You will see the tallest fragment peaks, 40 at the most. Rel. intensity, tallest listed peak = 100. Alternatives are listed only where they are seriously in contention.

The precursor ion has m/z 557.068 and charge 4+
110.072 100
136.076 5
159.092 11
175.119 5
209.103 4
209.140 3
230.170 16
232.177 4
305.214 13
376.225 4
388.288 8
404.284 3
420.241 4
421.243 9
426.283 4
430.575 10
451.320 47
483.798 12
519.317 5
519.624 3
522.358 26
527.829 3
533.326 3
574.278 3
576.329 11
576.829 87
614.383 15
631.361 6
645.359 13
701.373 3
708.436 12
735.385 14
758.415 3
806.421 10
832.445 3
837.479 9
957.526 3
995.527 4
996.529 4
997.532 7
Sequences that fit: {"(+304.21)-NK(+304.21)DADHVEWAK(+304.21)": "99%"}
Modifications: a TMTpro tag on the N-terminus, a TMTpro tag on K2 and a TMTpro tag on K11; Explained intensity: 69%; Cleavages seen: 9 of 10; Residues the ladder does not order: N1-K2
Peak labels:
110.072 100 [imm H]
136.076 5 [?]
159.092 11 [imm W]
175.119 5 [?]
209.103 4 [?]
209.140 3 [?]
230.170 16 [?]
232.177 4 [?]
305.214 13 [intact tag]
376.225 4 [?]
388.288 8 [?]
404.284 3 [?]
420.241 4 [?]
421.243 9 [?]
426.283 4 [b2^2+]
430.575 10 [b6^3+]
451.320 47 [y1]
483.798 12 [b3^2+]
519.317 5 [b4^2+]
519.624 3 [?]
522.358 26 [y2]
527.829 3 [?]
533.326 3 [?]
574.278 3 [?]
576.329 11 [?]
576.829 87 [b5^2+]
614.383 15 [?]
631.361 6 [?]
645.359 13 [b6^2+]
701.373 3 [?]
708.436 12 [y3]
735.385 14 [?]
758.415 3 [?]
806.421 10 [?]
832.445 3 [?]
837.479 9 [y4]
957.526 3 [?]
995.527 4 [?]
996.529 4 [?]
997.532 7 [?]

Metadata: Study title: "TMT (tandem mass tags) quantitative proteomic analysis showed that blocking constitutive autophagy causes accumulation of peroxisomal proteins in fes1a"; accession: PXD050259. In terms of species, the sample is from Arabidopsis thaliana. Sample conditions: material: seedlings; medium: MS solid medium. Protease: trypsin. The peptide ions were fragmented by HCD; the mass spectrometer was Q Exactive HF.